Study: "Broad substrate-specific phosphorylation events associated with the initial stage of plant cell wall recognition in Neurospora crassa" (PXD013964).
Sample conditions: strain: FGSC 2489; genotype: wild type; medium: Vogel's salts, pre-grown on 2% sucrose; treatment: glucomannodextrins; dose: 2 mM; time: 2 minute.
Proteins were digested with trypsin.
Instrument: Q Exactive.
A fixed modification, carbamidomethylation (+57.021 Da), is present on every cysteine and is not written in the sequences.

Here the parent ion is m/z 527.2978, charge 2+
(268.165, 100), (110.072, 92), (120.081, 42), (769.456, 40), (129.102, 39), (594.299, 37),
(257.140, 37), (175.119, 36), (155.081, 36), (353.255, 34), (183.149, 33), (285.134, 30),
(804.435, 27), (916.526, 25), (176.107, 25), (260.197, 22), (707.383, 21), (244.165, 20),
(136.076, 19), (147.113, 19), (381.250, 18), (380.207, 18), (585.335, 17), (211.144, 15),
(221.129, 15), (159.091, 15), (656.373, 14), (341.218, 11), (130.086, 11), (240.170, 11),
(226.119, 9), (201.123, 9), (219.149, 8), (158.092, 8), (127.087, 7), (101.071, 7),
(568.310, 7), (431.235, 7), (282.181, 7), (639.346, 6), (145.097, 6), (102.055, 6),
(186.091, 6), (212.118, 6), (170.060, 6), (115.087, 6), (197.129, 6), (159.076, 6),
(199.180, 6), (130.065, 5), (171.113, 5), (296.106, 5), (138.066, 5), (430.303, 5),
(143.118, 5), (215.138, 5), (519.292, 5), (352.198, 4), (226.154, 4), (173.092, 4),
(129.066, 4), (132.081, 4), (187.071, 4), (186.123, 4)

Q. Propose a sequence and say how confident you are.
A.
1. HFLAPIAER (99%)

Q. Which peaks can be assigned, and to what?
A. 175.119 (y1) | 585.335 (y5) | 656.373 (y6) | 769.456 (y7) | 916.526 (y8) | 285.134 (b2) | 158.092 (y1-17) | 568.310 (y5-17) | 639.346 (y6-17) | 380.207 (b3-18) | 431.235 (b8-18(2+)) | 257.140 (a2) | 282.181 (int(LAP)) | 102.055 (E immonium) | 110.072 (H immonium) | 120.081 (F immonium)